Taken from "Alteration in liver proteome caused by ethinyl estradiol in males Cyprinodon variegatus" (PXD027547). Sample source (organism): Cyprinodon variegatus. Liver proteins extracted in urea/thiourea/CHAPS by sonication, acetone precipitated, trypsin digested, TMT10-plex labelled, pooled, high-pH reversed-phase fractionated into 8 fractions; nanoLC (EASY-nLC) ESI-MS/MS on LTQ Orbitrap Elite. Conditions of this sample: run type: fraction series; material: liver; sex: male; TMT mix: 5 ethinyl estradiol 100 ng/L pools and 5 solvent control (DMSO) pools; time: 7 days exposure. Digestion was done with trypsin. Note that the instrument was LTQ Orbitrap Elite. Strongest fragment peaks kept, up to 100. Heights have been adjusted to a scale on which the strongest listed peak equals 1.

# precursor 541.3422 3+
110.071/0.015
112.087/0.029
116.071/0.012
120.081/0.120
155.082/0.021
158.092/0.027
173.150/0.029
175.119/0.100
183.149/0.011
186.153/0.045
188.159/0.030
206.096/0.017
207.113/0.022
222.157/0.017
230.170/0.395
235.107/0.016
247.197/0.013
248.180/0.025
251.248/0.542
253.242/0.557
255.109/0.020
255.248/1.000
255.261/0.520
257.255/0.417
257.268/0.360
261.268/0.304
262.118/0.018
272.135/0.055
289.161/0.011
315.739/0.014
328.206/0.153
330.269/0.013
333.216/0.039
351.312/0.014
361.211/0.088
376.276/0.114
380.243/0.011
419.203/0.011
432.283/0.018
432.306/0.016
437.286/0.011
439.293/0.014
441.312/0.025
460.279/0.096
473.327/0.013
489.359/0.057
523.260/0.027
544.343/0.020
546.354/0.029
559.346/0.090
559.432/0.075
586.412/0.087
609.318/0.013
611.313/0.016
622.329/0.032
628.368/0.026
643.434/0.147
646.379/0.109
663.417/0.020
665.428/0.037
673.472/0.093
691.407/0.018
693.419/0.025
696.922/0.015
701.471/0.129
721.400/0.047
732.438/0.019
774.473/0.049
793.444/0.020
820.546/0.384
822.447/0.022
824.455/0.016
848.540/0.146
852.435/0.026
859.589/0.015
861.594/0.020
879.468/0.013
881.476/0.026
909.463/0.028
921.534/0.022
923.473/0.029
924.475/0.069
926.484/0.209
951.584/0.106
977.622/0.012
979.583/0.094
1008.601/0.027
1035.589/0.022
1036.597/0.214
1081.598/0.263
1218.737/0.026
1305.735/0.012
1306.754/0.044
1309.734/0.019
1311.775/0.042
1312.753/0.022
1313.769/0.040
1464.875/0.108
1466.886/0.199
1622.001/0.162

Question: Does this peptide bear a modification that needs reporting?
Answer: Yes, as follows: a TMT 6/10/11-plex tag on the N-terminus, a TMT 6/10/11-plex tag on K1 and a TMT 6/10/11-plex tag on K8.

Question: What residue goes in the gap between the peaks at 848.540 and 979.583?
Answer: Spacing 131.043 -> methionine (M), residue mass 131.040.

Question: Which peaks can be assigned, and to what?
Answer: 376.276 = y1+ +K[+229.1629]; 489.359 = y2+ +L; 586.412 = y3+ +P; 643.434 = y4+ +G; 774.473 = y5+ +M; 921.534 = y6+ +F; 1035.589 = y7+ +N; 701.471 = b2+ +[+229.1629]-K[+229.1629]N; 848.540 = b3+ +F; 979.583 = b4+ +M; 1036.597 = b5+ +G; 559.432 = a1+; 673.472 = a2+; 820.546 = a3+; 951.584 = a4+; 1008.601 = a5+; 1622.001 = prec+; 120.081 = Imm-F; 230.170 = cleaved tag

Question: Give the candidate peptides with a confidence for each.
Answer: [+229.1629]-K[+229.1629]NFMGPLK[+229.1629] (prob. 99%)